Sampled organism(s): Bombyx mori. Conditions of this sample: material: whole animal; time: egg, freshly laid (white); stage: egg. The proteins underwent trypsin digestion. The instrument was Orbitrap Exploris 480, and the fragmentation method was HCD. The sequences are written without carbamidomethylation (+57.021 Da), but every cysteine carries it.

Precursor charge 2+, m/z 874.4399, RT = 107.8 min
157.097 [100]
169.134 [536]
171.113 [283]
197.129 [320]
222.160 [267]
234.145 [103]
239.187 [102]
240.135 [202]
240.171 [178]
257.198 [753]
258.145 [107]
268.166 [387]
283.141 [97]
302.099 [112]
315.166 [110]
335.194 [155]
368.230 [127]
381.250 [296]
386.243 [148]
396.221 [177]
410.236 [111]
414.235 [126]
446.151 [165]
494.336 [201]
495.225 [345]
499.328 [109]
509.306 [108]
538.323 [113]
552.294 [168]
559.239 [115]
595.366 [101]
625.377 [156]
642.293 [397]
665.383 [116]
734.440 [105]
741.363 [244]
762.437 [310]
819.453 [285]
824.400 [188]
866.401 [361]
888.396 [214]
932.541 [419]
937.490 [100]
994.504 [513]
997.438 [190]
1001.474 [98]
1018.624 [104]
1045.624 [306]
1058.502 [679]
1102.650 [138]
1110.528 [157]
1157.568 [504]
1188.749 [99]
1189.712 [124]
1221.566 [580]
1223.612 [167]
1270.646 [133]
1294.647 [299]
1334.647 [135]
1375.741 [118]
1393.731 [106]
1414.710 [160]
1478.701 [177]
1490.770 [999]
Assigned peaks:
234.15 → y2
335.19 → y3
495.23 → y4
642.29 → y5
741.36 → y6
888.40 → y7
1001.47 → y8
1058.50 → y9
1221.57 → y10
1334.65 → y11
1478.70 → y13
171.11 → b2
414.24 → b5
824.40 → y7-CH4SO
994.50 → y9-CH4SO
1157.57 → y10-CH4SO
1270.65 → y11-CH4SO
1414.71 → y13-CH4SO
396.22 → b5-H2O
509.31 → b6-H2O
386.24 → a5
240.14 → internal-GSL-H2O
258.15 → internal-GSL
Peptide matches:
- IGVGSLYGLM[+15.9949]VFCTSK (99%)
Elemental formula: C78H126N18O23S2; Monoisotopic mass: 1746.8685 Da; Precursor mass error: -1.8 ppm; Stretches of unproven order: I1-G2, G4-S5, S15-K16